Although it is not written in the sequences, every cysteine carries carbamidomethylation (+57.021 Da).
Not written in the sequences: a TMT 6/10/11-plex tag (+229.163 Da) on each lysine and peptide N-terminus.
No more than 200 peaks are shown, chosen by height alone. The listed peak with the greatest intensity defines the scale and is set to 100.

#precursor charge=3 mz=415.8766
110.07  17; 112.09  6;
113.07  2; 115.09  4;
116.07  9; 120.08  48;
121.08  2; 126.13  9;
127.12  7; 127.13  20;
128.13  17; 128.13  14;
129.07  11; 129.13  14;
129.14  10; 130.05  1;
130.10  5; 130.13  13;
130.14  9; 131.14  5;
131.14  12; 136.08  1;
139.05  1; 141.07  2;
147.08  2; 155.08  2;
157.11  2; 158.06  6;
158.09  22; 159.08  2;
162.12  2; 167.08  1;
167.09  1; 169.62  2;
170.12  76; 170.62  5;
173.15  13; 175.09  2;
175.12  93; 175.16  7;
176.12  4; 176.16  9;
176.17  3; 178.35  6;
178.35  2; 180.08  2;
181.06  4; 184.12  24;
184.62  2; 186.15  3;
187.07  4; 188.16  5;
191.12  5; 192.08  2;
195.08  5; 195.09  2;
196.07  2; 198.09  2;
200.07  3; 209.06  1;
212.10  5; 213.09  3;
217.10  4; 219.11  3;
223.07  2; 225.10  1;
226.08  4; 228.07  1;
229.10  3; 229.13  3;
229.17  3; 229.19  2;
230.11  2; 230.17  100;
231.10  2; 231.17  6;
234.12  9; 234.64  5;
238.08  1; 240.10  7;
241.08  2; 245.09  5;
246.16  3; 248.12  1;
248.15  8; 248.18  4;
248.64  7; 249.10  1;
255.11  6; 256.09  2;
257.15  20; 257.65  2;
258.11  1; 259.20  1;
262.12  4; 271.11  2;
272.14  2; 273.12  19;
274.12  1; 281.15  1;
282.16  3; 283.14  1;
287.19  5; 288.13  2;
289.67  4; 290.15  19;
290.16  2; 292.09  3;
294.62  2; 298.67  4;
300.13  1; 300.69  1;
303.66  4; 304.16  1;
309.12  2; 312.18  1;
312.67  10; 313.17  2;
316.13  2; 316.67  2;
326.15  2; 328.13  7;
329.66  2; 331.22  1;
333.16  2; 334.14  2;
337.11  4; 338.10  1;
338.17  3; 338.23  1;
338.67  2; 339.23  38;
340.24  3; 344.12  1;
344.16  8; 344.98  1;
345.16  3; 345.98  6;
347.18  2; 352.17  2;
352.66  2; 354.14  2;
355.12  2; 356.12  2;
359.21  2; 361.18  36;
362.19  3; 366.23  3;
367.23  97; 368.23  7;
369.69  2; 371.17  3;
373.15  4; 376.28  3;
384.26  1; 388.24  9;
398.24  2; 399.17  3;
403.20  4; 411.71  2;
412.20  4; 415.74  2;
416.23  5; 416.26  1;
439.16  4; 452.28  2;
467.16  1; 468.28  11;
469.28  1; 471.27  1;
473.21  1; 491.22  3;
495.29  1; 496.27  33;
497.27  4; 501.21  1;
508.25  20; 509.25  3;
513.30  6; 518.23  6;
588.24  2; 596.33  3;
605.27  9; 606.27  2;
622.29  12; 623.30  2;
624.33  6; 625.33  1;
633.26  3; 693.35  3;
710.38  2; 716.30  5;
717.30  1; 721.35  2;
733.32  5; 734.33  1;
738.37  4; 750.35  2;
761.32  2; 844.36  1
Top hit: HEQNFADR, 0.99
Mass error: -1.7 ppm
Matched intensity: 65%
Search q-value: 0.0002
Order taken from the database: none
Fragment ions: imm. H (110.07) | imm. R-NH3 (112.09) | imm. F (120.08) | imm. F isotope (121.08) | tag reporter (126.13) | tag reporter (127.12) | tag reporter (127.13) | tag reporter (128.13) | tag reporter (128.13) | tag reporter (129.13) | tag reporter (129.14) | tag reporter (130.13) | tag reporter (130.14) | tag reporter (131.14) | tag reporter (131.14) | y1-H2O+ (157.11) | y1-NH3+ (158.09) | internal AD-CO (159.08) | y1+ (175.12) | y1+ isotope (176.12) | b1++ (184.12) | b1++ isotope (184.62) | internal AD (187.07) | internal FA-CO (191.12) | internal FA (219.11) | internal EQ-CO (230.11) | intact tag (230.17) | intact tag isotope (231.17) | internal NF-CO (234.12) | internal EQ-H2O (240.10) | b2++ (248.64) | internal EQ (258.11) | internal NF (262.12) | y2-H2O+ (272.14) | y2-NH3+ (273.12) | y2-NH3+ isotope (274.12) | y2+ (290.15) | b3-H2O++ (303.66) | b3++ (312.67) | b3++ isotope (313.17) | internal NFA (333.16) | internal FAD (334.14) | a1+ (339.23) | a1+ isotope (340.24) | y3-NH3+ (344.16) | y3-NH3+ isotope (345.16) | y3+ (361.18) | y3+ isotope (362.19) | b1+ (367.23) | b1+ isotope (368.23) | b4++ (369.69) | a2+ (468.28) | a2+ isotope (469.28) | y4-NH3+ (491.22) | b2+ (496.27) | b2+ isotope (497.27) | y4+ (508.25) | y4+ isotope (509.25) | a3+ (596.33) | y5-NH3+ (605.27) | y5-NH3+ isotope (606.27) | y5+ (622.29) | y5+ isotope (623.30) | b3+ (624.33) | b3+ isotope (625.33) | a4+ (710.38) | b4-NH3+ (721.35) | y6-NH3+ (733.32) | y6-NH3+ isotope (734.33) | b4+ (738.37) | y6+ (750.35)

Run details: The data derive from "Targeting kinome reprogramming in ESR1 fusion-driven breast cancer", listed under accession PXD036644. Species in the dataset: Homo sapiens and Mus musculus. Recorded for this sample: material: patient-derived xenograft tumor; clinical group: ER-positive breast cancer; fraction: 05. The proteins were cleaved with trypsin. For these measurements the instrument was LTQ Orbitrap and fragmentation was done by HCD.